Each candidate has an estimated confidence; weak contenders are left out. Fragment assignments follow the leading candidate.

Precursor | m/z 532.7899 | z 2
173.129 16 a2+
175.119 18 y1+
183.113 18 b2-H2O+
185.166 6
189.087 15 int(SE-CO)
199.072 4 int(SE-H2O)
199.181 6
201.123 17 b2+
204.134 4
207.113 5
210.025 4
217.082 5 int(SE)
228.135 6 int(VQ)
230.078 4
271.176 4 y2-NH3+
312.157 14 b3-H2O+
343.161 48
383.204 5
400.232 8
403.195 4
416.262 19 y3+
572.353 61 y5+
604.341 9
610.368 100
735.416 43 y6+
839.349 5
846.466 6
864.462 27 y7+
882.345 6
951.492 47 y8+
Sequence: LSEYGVQLR
Reliability: almost certain
Calculated monoisotopic mass: 1063.5662 Da | Error: -0.9 ppm | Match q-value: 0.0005 | Stretches of unproven order: G5-V6, Q7-L8

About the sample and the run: Proteins were cut into peptides with trypsin. Acquired on Q Exactive.